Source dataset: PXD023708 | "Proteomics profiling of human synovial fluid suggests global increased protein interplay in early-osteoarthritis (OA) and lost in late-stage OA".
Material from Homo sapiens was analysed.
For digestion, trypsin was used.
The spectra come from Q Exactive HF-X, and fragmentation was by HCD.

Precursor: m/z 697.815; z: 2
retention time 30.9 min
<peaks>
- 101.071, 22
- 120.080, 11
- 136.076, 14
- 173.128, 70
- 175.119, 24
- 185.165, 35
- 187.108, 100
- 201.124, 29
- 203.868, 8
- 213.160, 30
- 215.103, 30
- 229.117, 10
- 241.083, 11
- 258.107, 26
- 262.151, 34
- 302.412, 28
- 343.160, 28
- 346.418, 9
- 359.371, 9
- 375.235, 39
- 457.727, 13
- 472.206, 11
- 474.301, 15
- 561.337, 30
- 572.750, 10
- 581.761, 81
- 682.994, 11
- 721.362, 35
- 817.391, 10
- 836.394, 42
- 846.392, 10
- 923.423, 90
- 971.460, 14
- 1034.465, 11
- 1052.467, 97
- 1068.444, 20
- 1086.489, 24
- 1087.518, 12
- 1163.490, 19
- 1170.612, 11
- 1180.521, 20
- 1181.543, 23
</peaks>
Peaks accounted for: immonium Q (101.071), int(LS-CO) (173.128), y1 (175.119), int(VL-CO) (185.165), a2 (187.108), int(LS) (201.124), int(VL) (213.160), b2 (215.103), int(QE) (258.107), y2 (262.151), b3 (343.160), y3 (375.235), b4 (472.206), y4 (474.301), y5 (561.337), y10-H2O++ (581.761), y6 (721.362), y7 (836.394), y8 (923.423), y9-H2O (1034.465), y9 (1052.467), y10-NH3 (1163.490), y10 (1180.521)
Rank 1: DVQESDC[Carbamidomethyl]SVLSR
Assignment confidence: confident
Modified residues: carbamidomethylation on C7 | Formula: C54H91N17O24S | Explained intensity: 78% | Protein: Histidine-rich glycoprotein (HRG, P04196) | Location: 72-83 | Protein's organism: Homo sapiens | Measured neutral mass: 1393.615 Da | Peptide ends: one end was not made by the enzyme | Order not shown by the fragments: D1-V2